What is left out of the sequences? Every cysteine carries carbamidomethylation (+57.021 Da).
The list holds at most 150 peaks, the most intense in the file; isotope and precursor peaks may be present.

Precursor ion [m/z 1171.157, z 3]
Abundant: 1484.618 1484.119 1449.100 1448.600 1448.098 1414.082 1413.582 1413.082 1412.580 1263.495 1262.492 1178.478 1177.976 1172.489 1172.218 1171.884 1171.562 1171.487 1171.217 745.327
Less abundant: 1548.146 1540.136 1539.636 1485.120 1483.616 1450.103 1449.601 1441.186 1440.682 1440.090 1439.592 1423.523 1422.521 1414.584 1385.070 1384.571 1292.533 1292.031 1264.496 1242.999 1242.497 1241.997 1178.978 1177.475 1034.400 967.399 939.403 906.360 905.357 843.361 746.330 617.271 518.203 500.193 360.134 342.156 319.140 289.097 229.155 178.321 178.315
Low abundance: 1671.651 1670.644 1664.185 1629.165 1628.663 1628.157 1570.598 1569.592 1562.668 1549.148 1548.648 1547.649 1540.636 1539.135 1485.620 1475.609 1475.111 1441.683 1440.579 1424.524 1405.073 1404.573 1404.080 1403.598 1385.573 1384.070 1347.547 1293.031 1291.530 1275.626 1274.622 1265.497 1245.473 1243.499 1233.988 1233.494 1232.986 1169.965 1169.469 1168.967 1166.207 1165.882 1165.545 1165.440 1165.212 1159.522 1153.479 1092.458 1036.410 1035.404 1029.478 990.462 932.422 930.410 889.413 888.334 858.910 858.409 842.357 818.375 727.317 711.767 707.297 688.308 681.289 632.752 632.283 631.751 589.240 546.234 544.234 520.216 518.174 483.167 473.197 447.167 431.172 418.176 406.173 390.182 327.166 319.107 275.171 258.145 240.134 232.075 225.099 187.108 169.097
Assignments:
- b2-H2O, 169.097
- b2, 187.108
- internal SH, 225.099
- internal AC, 232.075
- b3-H2O, 240.134
- b3, 258.145
- internal CQ, 289.097
- internal SAC, 319.107
- y2, 319.140
- internal ACQ, 360.134
- a4, 390.182
- y3, 406.173
- b4, 418.176
- internal ACQA, 431.172
- internal SACQ, 447.167
- internal CPQN, 500.193
- internal CPME, 518.174
- y4, 520.216
- b5, 546.234
- b6, 617.271
- y10^2+, 631.751
- b7, 688.308
- y11^2+, 711.767
- b8-H2O, 727.317
- b8, 745.327
- b8 isotope, 746.330
- y7-NH3, 888.334
- y7, 905.357
- y7 isotope, 906.360
- b10, 930.410
- b11, 1029.478
- y8, 1034.400
- y8 isotope, 1035.404
- y9, 1165.440
- y18-NH3^2+, 1168.967
- y18-NH3^2+ isotope, 1169.469
- y18-NH3^2+ 2nd isotope, 1169.965
- y18^2+, 1177.475
- y18^2+ isotope, 1177.976
- y18^2+ 2nd isotope, 1178.478
- y18^2+ 3rd isotope, 1178.978
- y19-H2O^2+, 1232.986
- y19-H2O^2+ isotope, 1233.494
- y19-H2O^2+ 2nd isotope, 1233.988
- y19^2+, 1241.997
- y19^2+ isotope, 1242.497
- y19^2+ 2nd isotope, 1242.999
- y19^2+ 3rd isotope, 1243.499
- y10-NH3, 1245.473
- y10, 1262.492
- y10 isotope, 1263.495
- y10 2nd isotope, 1264.496
- y10 3rd isotope, 1265.497
- y20^2+, 1291.530
- y20^2+ isotope, 1292.031
- y20^2+ 2nd isotope, 1292.533
- y20^2+ 3rd isotope, 1293.031
- b24^2+, 1384.070
- b24^2+ isotope, 1384.571
- b24^2+ 2nd isotope, 1385.070
- b24^2+ 3rd isotope, 1385.573
- y23-NH3^2+, 1404.080
- y23-NH3^2+ isotope, 1404.573
- y23-NH3^2+ 2nd isotope, 1405.073
- y23^2+, 1412.580
- y23^2+ isotope, 1413.082
- y23^2+ 2nd isotope, 1413.582
- y23^2+ 3rd isotope, 1414.082
- y11, 1422.521
- y11 isotope, 1423.523
- y11 2nd isotope, 1424.524
- y24-NH3^2+, 1439.592
- y24-NH3^2+ isotope, 1440.090
- y24-NH3^2+ 2nd isotope, 1440.579
- y24^2+, 1448.098
- y24^2+ isotope, 1448.600
- y24^2+ 2nd isotope, 1449.100
- y24^2+ 3rd isotope, 1449.601
- y25-NH3^2+, 1475.111
- y25-NH3^2+ isotope, 1475.609
- y25^2+, 1483.616
- y25^2+ isotope, 1484.119
- y25^2+ 2nd isotope, 1484.618
- y25^2+ 3rd isotope, 1485.120
- y26-NH3^2+, 1539.135
- y26-NH3^2+ isotope, 1539.636
- y26-NH3^2+ 2nd isotope, 1540.136
- y26-NH3^2+ 3rd isotope, 1540.636
- y26^2+, 1547.649
- y26^2+ isotope, 1548.146
- y26^2+ 2nd isotope, 1548.648
- y26^2+ 3rd isotope, 1549.148
- y12, 1569.592
- y12 isotope, 1570.598
- y13, 1670.644
- y13 isotope, 1671.651
Sequence: VSACQAAGGQVEPWRN[Deamidated]ETFCPMECPQNSHY (confidence 95%)
PTMs: deamidation on N16; Formula: C147H215N43O50S4; Theoretical neutral mass: 3510.4486 Da; Share of listed intensity explained: 67%; Bond coverage: 21 of 29; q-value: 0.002; From protein: IgGFc-binding protein (FCGBP, Q9Y6R7); Position in protein: 2710-2739; Organism: Homo sapiens; Neutral mass: 3510.449 Da; Residues the ladder does not order: V1-S2, G9-Q10, P13-E17, P25-Q26, H29-Y30

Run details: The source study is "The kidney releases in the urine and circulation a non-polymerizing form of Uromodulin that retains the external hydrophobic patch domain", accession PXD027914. Sample origin: Homo sapiens. Experimental condition: method: Orbitrap Fusion Lumos, chymotrypsin digest, EThcD. Enzymatic digestion was performed using chymotrypsin. These are HCD spectra.